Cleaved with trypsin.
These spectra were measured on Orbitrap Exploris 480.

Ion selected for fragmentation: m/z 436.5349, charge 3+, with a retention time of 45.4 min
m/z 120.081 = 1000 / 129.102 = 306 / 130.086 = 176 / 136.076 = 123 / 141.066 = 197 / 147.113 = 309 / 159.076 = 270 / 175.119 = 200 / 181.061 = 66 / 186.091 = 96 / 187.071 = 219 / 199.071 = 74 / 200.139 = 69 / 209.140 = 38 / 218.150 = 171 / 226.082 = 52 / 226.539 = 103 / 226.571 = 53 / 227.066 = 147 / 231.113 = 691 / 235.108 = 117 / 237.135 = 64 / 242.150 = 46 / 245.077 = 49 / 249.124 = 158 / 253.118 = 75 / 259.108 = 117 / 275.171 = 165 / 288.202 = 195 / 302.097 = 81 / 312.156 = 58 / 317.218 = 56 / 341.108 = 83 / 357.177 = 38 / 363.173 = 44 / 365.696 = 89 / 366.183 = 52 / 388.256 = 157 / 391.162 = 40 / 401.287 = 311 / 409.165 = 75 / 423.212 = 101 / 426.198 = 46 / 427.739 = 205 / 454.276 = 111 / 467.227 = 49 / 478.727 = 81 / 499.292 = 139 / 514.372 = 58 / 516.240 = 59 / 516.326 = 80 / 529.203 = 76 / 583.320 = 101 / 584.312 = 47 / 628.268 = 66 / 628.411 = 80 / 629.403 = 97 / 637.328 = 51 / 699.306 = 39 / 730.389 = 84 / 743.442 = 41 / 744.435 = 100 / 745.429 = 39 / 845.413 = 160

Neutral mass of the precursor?
The neutral mass is 1306.583 Da, from (m/z − 1.00728) × 3.

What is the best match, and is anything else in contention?
EFGEDFEHVAK
Certainty: confident

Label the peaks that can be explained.
120.081 = F immonium, 129.102 = y(1)-H2O+, 130.086 = y(1)-NH3+, 147.113 = y(1)+, 200.139 = y(2)-H2O+, 218.150 = y(2)+, 249.124 = a(2)+, 259.108 = b(2)-H2O+, 302.097 = internal-GED, 317.218 = y(3)+, 365.696 = y(6)++, 423.212 = y(7)++, 454.276 = y(4)+, 478.727 = y(8)-H2O++, 516.240 = y(9)++, 529.203 = internal-DFEH, 583.320 = y(5)+, 730.389 = y(6)+, 845.413 = y(7)+
Likely also present: EDNILLR (2+, m/z 436.75): 175.119 = y(1)+, 245.077 = b(2)+, 288.202 = y(2)+, 401.287 = y(3)+, 514.372 = y(4)+, 628.411 = y(5)+, 743.442 = y(6)+